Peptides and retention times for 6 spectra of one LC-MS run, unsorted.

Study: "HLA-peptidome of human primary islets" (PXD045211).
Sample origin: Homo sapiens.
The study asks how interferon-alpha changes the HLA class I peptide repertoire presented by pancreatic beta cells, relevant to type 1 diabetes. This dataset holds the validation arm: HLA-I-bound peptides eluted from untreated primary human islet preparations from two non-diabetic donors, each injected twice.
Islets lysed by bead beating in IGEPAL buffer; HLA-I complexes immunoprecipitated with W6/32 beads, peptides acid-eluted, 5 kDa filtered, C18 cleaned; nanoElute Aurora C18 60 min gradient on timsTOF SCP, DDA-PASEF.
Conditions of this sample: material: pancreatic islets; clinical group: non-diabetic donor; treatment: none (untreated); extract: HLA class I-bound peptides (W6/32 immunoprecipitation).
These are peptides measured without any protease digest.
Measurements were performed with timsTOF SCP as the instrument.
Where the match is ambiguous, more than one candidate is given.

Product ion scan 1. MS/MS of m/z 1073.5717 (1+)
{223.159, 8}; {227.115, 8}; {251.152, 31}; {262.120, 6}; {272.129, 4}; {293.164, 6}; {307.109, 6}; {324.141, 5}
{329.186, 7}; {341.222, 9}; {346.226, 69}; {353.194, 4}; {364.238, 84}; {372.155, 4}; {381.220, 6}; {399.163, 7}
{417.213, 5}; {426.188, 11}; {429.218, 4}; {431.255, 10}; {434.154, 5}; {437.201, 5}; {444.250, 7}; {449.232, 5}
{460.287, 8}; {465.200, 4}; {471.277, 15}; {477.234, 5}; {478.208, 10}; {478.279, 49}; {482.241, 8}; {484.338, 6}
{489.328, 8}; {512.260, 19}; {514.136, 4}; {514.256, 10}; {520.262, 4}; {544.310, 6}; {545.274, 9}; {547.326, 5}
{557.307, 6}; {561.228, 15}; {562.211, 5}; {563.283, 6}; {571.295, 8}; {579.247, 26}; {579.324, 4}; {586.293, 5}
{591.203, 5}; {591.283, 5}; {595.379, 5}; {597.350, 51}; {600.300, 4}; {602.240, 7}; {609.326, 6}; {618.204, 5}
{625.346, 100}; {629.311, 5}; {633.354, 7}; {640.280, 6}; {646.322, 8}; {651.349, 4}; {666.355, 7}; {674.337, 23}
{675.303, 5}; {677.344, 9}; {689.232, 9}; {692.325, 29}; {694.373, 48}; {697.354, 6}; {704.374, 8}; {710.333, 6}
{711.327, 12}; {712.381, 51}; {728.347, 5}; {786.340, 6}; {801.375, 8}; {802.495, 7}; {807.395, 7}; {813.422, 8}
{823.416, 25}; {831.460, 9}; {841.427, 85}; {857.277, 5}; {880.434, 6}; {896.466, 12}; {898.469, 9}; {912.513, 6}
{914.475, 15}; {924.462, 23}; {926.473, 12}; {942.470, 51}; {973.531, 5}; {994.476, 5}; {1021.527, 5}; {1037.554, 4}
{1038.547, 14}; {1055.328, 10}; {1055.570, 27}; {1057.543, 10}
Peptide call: HLINFSETL (0.99)
Ions assigned:
625.346,b5
841.427,b7
364.238,b3
597.350,a5
942.470,b8
712.381,b6
478.279,b4
694.373,b6-H2O
251.152,b2
692.325,y6-H2O
1055.570,precursor-H2O
823.416,y7
924.462,b8-H2O
914.475,a8
341.222,internal LIN
813.422,a7
223.159,a2
262.120,internal NF
710.333,y6
449.232,y4
465.200,internal FSET
Eluted at 48.8 min

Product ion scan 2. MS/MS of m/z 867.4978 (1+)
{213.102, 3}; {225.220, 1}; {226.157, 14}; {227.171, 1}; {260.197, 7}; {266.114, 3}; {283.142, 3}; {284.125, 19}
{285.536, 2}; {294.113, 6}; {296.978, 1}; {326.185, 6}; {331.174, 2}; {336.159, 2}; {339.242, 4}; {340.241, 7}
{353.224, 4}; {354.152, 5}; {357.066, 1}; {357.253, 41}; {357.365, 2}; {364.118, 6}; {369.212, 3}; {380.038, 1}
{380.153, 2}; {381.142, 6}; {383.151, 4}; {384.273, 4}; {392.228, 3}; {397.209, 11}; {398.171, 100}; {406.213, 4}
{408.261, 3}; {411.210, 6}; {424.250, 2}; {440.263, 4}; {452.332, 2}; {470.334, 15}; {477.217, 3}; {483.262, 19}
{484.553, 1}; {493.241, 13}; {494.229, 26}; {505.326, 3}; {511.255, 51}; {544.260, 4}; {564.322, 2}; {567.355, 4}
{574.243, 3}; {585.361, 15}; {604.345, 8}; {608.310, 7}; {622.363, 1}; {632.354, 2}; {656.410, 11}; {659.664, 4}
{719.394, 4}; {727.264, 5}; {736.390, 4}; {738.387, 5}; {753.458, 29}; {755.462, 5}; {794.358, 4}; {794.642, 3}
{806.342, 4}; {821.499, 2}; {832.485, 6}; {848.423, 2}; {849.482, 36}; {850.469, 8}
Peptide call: NPADLPKL (0.99)
Ions assigned:
398.171,b4
511.255,b5
357.253,y3
849.482,precursor-H2O
753.458,y7
494.229,b5-NH3
284.125,internal PAD
483.262,a5
585.361,y5
470.334,y4
226.157,internal PK
493.241,b5-H2O
656.410,y6
397.209,internal PADL
850.469,precursor-NH3
608.310,b6
260.197,y2
381.142,b4-NH3
567.355,y5-H2O
339.242,y3-H2O
283.142,b3
380.153,b4-H2O
452.332,y4-H2O
622.363,internal PADLPK
Eluted at 35.7 min

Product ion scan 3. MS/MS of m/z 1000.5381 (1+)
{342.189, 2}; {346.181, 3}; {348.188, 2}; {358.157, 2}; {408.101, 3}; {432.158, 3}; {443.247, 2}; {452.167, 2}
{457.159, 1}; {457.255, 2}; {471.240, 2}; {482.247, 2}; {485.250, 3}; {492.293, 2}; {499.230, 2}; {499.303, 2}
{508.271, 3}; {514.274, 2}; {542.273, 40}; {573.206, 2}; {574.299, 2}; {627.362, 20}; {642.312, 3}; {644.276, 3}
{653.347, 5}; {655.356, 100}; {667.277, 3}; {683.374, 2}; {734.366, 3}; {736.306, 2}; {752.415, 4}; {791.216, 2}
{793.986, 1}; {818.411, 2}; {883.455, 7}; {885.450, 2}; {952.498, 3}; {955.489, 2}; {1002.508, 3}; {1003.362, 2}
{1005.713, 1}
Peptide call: AIYHGIPMV (0.99)
Ions assigned:
655.356,b6
542.273,b5
627.362,a6
883.455,b8
653.347,y6
752.415,b7
485.250,b4
346.181,y3
348.188,b3
514.274,a5
471.240,internal IYHG
342.189,internal IPM
358.157,internal YHG
457.255,a4
Eluted at 45.4 min

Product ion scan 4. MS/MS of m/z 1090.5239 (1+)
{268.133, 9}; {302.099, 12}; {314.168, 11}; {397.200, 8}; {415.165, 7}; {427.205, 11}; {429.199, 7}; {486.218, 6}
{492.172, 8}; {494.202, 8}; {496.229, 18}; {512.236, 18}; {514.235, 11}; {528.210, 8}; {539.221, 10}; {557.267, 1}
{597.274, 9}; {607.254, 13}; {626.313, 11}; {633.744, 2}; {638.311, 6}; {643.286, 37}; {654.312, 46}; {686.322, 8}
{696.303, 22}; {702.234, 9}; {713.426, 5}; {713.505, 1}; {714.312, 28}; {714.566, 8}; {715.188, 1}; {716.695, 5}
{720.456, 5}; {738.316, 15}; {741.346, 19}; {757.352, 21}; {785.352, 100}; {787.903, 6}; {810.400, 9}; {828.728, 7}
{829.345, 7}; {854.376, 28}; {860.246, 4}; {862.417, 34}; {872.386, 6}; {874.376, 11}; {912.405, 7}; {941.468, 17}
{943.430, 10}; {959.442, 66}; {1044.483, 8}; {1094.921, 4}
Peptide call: MPPTSEAASSL (0.99)
Ions assigned:
785.352,b8
643.286,b6
862.417,y9
854.376,b9-H2O
714.312,b7
696.303,b7-H2O
757.352,a8
512.236,internal PPTSE
496.229,b5-H2O
941.468,y10-H2O
514.235,b5
427.205,b4
686.322,a7
872.386,b9
486.218,internal PTSEA
557.267,internal PTSEAA
Eluted at 35.6 min

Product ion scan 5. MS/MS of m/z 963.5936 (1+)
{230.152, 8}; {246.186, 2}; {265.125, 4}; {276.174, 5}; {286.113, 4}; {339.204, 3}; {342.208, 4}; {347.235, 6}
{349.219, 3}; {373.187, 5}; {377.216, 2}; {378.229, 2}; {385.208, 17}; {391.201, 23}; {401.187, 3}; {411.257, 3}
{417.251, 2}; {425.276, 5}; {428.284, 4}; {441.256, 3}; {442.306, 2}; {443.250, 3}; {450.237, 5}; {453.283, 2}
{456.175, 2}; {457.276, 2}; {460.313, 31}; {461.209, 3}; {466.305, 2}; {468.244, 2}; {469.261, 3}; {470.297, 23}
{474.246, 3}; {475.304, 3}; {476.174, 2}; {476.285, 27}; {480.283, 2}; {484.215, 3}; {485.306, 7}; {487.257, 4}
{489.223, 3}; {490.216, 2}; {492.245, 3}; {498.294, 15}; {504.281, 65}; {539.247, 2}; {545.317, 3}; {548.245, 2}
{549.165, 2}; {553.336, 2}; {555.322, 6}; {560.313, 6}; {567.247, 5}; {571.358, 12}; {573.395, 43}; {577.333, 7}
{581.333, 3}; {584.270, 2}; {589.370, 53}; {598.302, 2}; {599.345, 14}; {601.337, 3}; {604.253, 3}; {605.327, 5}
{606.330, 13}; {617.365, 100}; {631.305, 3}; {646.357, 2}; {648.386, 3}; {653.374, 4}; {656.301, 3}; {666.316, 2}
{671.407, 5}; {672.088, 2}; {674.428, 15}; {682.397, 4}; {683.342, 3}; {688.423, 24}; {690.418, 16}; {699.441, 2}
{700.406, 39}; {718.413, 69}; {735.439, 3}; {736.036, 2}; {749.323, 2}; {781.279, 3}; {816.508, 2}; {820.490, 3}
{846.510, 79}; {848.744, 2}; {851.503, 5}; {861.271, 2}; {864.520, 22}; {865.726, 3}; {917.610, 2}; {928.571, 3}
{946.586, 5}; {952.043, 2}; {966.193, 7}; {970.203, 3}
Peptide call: FKDIITKV (0.99)
Ions assigned:
617.365,b5
846.510,b7
718.413,b6
504.281,b4
589.370,a5
573.395,y5
700.406,b6-H2O
460.313,y4
476.285,a4
688.423,y6
470.297,internal KDII
391.201,b3
690.418,a6
599.345,b5-H2O
230.152,internal TK
347.235,y3
671.407,y6-NH3
276.174,b2
342.208,internal DII
487.257,b4-NH3
443.250,internal DIIT
816.508,y7
246.186,y2
442.306,y4-H2O
Eluted at 35.9 min

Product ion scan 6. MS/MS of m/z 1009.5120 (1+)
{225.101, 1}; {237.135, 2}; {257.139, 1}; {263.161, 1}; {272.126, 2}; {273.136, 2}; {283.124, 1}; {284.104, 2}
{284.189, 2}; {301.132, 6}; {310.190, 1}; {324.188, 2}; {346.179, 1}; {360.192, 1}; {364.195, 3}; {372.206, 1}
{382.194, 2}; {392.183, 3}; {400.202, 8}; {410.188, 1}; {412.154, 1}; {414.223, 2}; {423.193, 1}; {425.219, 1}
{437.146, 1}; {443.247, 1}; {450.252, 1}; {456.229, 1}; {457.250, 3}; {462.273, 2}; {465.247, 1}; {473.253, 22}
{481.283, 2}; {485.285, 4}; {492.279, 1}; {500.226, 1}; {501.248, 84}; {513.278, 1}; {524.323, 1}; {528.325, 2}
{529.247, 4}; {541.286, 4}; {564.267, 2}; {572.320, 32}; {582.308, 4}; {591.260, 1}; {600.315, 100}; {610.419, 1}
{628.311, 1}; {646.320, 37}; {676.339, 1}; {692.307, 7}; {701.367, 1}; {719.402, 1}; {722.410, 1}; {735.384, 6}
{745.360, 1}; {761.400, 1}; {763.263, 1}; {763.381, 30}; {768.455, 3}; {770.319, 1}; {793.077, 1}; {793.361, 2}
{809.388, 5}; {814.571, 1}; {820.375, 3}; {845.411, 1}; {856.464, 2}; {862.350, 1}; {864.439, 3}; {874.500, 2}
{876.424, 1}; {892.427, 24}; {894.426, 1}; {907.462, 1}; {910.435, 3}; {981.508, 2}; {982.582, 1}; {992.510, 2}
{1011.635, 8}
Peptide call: SLYHVYEV (0.99)
Ions assigned:
600.315,b5
501.248,b4
646.320,y5
572.320,a5
763.381,b6
892.427,b7
473.253,a4
400.202,internal YHV
735.384,a6
301.132,internal YH
809.388,y6
529.247,internal HVYE
582.308,b5-H2O
864.439,a7
392.183,y3-H2O
364.195,b3
273.136,internal YH-CO
237.135,internal HV
513.278,internal LYHV
745.360,b6-H2O
410.188,y3
628.311,y5-H2O
Eluted at 37.4 min